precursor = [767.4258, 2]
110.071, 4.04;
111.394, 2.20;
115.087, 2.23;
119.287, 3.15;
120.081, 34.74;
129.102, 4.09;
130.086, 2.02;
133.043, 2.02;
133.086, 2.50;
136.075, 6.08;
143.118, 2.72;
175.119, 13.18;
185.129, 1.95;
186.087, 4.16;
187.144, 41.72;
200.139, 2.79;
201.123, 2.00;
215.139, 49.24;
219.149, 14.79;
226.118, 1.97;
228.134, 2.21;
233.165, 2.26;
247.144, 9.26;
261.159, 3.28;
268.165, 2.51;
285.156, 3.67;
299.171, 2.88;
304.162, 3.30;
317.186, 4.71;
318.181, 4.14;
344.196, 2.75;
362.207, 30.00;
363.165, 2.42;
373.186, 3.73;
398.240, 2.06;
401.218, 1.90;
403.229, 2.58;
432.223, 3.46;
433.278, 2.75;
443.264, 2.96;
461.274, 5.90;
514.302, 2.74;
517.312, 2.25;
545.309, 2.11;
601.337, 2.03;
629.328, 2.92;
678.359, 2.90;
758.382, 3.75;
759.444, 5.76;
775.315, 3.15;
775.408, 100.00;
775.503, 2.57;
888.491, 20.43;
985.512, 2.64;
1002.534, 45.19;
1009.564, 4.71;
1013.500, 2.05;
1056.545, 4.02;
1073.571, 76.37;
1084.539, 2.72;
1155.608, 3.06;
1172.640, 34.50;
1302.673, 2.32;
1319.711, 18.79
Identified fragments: 175.119 y1 +R | 304.162 y2 +E | 403.229 y3 +V | 678.359 y5 +FQ | 775.408 y6 +P | 888.491 y7 +L | 1002.534 y8 +N | 1073.571 y9 +A | 1172.640 y10 +V | 1319.711 y11 +F | 215.139 b2 +TL | 362.207 b3 +F | 461.274 b4 +V | 759.444 b7 +ANL | 758.382 y6-NH3 | 985.512 y8-NH3 | 1056.545 y9-NH3 | 1155.608 y10-NH3 | 1302.673 y11-NH3 | 344.196 b3-H2O | 443.264 b4-H2O | 514.302 b5-H2O | 629.328 b6-NH3 | 187.144 a2 | 433.278 a4 | 186.087 internal-AN | 200.139 internal-NL-CO | 219.149 internal-FV-CO | 228.134 internal-NL | 233.165 internal-LF-CO | 247.144 internal-FV | 261.159 internal-LF | 285.156 internal-VAN | 299.171 internal-ANL | 318.181 internal-FVA | 373.186 internal-PFQ | 398.240 internal-VANL | 432.223 internal-FVAN | 120.081 immonium F
Peptide: TLFVANLPFQVER
Est. probability: 0.99
Alternatives: n/a
Calculated mass: 1532.8351 Da | Bond coverage: 10 of 12 | Precursor neutral mass: 1532.837 Da | Residues whose order the peaks leave open: T1-L2, F9-Q10

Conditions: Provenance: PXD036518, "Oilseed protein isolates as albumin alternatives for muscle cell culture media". Experimental condition: organism: Brassica napus; material: rapeseed protein isolate; extract: alkaline extraction, acid precipitation, soluble at pH 7.2, ultrafiltration 3 kDa. Enzyme used for proteolysis: trypsin. Instrument: Orbitrap Exploris 480, HCD.